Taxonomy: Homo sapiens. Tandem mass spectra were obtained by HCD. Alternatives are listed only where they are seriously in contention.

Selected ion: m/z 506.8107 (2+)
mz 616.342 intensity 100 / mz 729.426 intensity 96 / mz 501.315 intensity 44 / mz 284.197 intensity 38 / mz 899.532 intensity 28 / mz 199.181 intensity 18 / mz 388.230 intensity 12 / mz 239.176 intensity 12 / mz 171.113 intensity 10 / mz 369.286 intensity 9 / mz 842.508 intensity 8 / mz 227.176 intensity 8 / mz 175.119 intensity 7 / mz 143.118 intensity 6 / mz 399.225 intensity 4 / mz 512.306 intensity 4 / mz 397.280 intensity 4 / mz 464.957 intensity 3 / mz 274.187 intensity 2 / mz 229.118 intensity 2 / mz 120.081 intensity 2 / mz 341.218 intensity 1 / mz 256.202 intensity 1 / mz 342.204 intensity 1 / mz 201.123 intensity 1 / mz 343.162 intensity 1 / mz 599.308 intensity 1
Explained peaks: {"y1": 175.12, "y2": 274.19, "y3": 388.23, "y4": 501.32, "y5": 616.34, "y6": 729.43, "y7": 842.51, "y8": 899.53, "b2": 171.11, "b3": 284.20, "b4": 397.28, "b5": 512.31, "a2": 143.12, "a3": 256.20, "a4": 369.29, "internal II-CO": 199.18, "internal ID-CO": 201.12, "internal II": 227.18, "internal ID": 229.12, "internal IID": 342.20, "internal DIN": 343.16, "internal GIID": 399.23}
Possible identities:
#1 LGIIDINVR (confidence 0.99)
Monoisotopic mass: 1011.6077 Da | Matched intensity: 96% | Bond coverage: 8 of 8 | Source protein: Lariat debranching enzyme (DBR1, Q9UK59) | Residues: 374-382 | Order not shown by the fragments: none